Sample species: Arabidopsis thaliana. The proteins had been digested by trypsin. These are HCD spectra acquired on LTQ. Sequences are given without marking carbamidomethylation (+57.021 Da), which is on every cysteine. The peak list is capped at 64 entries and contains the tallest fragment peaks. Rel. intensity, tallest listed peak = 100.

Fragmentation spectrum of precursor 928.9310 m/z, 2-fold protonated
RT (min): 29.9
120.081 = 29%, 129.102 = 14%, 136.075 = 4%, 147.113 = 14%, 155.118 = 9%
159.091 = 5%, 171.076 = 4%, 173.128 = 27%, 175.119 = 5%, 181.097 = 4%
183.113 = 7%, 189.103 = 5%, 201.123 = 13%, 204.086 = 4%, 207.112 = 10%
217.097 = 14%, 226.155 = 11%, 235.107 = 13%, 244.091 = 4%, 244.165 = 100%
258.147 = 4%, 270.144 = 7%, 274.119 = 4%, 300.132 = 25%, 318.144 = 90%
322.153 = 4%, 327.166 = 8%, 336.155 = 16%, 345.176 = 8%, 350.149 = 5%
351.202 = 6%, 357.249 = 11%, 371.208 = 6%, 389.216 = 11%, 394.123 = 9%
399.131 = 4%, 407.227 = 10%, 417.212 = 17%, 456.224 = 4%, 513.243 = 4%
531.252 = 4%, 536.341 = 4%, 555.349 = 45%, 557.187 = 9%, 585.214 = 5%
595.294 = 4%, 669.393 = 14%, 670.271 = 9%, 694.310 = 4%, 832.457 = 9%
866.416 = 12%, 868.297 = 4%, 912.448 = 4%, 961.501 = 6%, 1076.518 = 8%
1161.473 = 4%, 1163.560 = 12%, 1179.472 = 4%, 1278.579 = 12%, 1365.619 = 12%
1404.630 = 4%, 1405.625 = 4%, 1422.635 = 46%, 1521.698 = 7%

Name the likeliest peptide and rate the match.
FSTVGSDSDEYNPTLPK
Confidence: confident, 99%

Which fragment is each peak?
147.113	y1
244.165	y2
357.249	y3
555.349	y5
669.393	y6
832.457	y7
961.501	y8
1076.518	y9
1163.560	y10
1278.579	y11
1365.619	y12
1422.635	y13
1521.698	y14
235.107	b2
336.155	b3
694.310	b7
129.102	y1-H2O
226.155	y2-H2O
1404.630	y13-H2O
1405.625	y13-NH3
217.097	b2-H2O
318.144	b3-H2O
417.212	b4-H2O
207.112	a2
173.128	int(TV-CO)
183.113	int(TV-H2O)
201.123	int(TV)
258.147	int(TVG)
345.176	int(STVG)
120.081	imm. F
136.075	imm. Y